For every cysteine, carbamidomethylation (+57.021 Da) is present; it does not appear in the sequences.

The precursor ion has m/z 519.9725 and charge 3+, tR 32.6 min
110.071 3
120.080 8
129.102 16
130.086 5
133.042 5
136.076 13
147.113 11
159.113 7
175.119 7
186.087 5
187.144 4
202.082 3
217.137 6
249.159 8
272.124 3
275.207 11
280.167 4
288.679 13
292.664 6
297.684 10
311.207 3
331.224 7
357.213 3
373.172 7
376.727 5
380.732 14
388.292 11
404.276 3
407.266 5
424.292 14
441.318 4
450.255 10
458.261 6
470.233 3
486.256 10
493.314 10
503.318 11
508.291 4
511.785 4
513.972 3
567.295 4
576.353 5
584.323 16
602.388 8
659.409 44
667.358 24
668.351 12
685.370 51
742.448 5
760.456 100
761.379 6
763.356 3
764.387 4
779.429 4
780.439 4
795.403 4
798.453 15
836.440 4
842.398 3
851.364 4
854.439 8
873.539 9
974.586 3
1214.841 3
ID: (+26)-KGVLCTITGVDIKK
Posterior probability: 0.85
Next best: other 0.15
Error: -0.2 ppm; Bond coverage: 11 of 13; Source protein: Uncharacterized protein (CUB97_08005, A0A2D3M5J7); Residues: 491-504; Protein's organism: Prevotella intermedia; Residues the ladder does not order: K1-V3
Identified fragments: y1-18 (129.102) | y1-17 (130.086) | imm(C(cam)) (133.042) | y1 (147.113) | int(GVD) (272.124) | y2 (275.207) | b5^2 (292.664) | b3 (311.207) | int(DIK) (357.213) | int(TGVD) (373.172) | y7^2 (380.732) | y3 (388.292) | b4-17 (407.266) | b4 (424.292) | b8^2 (450.255) | y4 (503.318) | p-18^3 (513.972) | b5-17 (567.295) | b5 (584.323) | y5 (602.388) | y6 (659.409) | b6-18 (667.358) | b6 (685.370) | y7-18 (742.448) | y7 (760.456) | b7-18 (780.439) | b7 (798.453) | y8 (873.539) | y9 (974.586)

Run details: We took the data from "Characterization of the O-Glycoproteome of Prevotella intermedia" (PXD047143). The material is from Prevotella intermedia ATCC 25611 = DSM 20706. Sample conditions: strain: ATCC 25611. Digest: trypsin. Instrument of acquisition: Orbitrap Fusion Lumos.